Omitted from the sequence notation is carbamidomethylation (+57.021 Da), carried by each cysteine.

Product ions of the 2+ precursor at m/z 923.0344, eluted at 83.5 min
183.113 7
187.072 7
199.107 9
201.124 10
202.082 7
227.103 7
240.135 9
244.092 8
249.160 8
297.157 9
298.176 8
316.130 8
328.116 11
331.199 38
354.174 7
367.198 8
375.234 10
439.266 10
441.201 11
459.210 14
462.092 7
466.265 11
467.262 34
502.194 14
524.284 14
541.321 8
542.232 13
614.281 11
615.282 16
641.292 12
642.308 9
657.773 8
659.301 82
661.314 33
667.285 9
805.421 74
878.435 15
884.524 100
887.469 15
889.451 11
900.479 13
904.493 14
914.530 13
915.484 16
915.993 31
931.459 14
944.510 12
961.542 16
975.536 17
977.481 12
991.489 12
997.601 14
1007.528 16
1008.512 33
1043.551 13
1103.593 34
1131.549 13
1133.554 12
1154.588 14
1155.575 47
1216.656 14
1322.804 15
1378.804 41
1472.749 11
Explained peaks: y3 +VTR = 375.234; y8 = 884.524; y9 +I = 997.601; y13 = 1378.804; b2 +KE[Dehydrated] = 240.135; b3 +G = 297.157; b4 +G = 354.174; b5 +L = 467.262; b6 +G = 524.284; b10 = 961.542; b10-NH3 = 944.510; a5 = 439.266; precursor-NH3++ = 914.530
Putative IDs:
  KE[Dehydrated]GGLGPLNIPLLADVTR, very low, 30%

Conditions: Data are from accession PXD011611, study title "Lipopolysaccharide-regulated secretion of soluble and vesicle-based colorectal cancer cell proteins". Origin (species): Homo sapiens. Experimental condition: health: colorectal cancer. Protein cleavage by trypsin. The spectra come from Q Exactive, and fragmentation was by HCD.